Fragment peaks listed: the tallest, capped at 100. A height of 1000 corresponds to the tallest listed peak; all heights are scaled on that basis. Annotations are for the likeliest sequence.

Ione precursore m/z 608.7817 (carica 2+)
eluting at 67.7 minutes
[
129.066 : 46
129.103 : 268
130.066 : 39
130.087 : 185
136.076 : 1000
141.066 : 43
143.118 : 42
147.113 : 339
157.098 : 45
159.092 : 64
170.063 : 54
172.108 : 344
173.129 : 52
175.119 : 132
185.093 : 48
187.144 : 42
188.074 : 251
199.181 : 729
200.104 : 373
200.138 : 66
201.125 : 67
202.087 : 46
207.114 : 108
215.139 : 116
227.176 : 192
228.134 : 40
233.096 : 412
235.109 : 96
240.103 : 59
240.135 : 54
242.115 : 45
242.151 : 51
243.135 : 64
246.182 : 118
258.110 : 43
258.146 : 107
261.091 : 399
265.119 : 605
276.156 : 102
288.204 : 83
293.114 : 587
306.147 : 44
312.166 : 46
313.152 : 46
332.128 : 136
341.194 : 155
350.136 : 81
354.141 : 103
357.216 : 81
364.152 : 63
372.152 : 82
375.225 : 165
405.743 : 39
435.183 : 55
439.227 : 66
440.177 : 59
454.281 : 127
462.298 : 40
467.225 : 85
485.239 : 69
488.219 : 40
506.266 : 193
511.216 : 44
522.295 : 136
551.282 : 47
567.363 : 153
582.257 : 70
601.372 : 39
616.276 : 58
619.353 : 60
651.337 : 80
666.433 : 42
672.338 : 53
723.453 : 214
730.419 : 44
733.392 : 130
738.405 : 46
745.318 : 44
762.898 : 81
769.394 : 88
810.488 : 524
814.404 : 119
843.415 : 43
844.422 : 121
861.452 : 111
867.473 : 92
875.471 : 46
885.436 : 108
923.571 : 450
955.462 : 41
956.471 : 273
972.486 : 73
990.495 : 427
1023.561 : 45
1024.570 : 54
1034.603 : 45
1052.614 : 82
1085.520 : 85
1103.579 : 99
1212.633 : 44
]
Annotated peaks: y1 147.11, y2 276.16, y3 375.23, y4 522.30, y5 651.34, y6 814.40, y7 885.44, y8 956.47, y9 1085.52, b2 261.09, b3 332.13, y1-H2O 129.10, y1-NH3 130.09, y2-H2O 258.15, y3-H2O 357.22, a2 233.10, internal-AAY 306.15, internal-AYE 364.15, internal-AYEF 511.22, Y immonium 136.08
Hits:
1. MEAAYEFVEK	99%
Formula: C55H81N11O18S; Monoisotopic mass: 1215.5482 Da; Error: +0.6 ppm; Intensity explained: 30%; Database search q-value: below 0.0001
Looks chimeric with: IIEQNIMEVK (2+), giving b2 227.18, y2 246.18, y4 506.27, y5 619.35, y6 733.39, y7 861.45, y8 990.50, y9 1103.58

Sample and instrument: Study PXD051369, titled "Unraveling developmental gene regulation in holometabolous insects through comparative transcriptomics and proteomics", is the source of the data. Sample species: Bombyx mori. Protein cleavage by trypsin. Mass spectrometer Orbitrap Exploris 480, fragmentation HCD.